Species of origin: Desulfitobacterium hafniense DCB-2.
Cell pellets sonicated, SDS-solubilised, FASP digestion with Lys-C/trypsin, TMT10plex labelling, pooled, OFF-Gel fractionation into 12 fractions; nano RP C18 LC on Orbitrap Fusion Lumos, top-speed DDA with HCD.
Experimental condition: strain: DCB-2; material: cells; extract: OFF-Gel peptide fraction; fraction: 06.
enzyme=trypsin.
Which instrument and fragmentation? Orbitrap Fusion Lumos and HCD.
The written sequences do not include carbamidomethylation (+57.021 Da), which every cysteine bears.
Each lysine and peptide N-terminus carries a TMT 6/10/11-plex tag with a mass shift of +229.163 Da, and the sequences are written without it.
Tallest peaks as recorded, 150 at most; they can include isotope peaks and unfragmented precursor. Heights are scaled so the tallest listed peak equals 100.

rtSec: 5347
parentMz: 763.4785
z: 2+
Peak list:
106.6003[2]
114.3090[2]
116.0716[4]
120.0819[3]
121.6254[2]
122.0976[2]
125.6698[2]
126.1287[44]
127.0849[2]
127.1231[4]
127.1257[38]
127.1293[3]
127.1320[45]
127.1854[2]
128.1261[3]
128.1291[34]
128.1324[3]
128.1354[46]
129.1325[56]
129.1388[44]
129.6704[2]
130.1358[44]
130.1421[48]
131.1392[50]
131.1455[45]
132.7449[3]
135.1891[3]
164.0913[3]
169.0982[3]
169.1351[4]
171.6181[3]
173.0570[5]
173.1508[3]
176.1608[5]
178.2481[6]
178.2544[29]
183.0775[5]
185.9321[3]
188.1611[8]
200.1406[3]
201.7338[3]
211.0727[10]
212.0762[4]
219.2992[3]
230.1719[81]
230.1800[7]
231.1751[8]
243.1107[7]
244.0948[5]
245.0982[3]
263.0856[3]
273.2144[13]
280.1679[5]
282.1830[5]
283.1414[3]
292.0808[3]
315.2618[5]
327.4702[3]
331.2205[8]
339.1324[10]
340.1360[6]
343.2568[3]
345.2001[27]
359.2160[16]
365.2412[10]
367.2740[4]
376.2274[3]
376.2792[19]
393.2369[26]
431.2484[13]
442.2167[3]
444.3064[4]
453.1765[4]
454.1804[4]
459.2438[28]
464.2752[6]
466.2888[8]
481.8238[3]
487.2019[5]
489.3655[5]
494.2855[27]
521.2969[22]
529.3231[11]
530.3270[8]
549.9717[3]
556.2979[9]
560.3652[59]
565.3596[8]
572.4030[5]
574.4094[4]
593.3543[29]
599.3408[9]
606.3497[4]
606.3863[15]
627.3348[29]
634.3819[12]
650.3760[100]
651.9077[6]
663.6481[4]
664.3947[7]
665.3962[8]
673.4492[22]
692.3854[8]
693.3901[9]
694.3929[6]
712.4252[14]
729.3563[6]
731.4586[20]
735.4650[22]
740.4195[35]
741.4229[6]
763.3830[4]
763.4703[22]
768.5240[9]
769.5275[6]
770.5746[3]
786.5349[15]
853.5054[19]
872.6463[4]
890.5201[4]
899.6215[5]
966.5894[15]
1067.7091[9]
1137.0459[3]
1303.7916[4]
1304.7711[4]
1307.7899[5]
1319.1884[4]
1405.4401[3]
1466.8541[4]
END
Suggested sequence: DNPAIILPSK
Assignment confidence: 99%
Chemical formula: C64[13C]8H122N14[15N]2O19; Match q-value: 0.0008; Source protein: Quaternary amine transport ATP-binding protein (Dhaf_2804, B8FXA9); Observed mass: 1524.942 Da
Marked peaks: 126.13 reporter, 127.12 reporter, 127.13 reporter, 127.13 reporter, 127.13 reporter, 128.13 reporter, 128.13 reporter, 128.13 reporter, 128.14 reporter, 129.13 reporter, 129.14 reporter, 130.14 reporter, 130.14 reporter, 131.14 reporter, 131.15 reporter, 230.17 tag ion, 231.18 tag ion isotope, 282.18 PAI internal, 283.14 NPA internal, 345.20 b1, 376.28 y1, 431.25 a2, 442.22 b2-NH3, 459.24 b2, 556.30 b3, 560.37 y3, 599.34 a4, 627.33 b4, 673.45 y4, 712.43 a5, 740.42 b5, 741.42 b5 isotope, 768.52 y5-H2O, 769.53 y5-H2O isotope, 786.53 y5, 853.51 b6, 899.62 y6, 966.59 b7, 1067.71 y8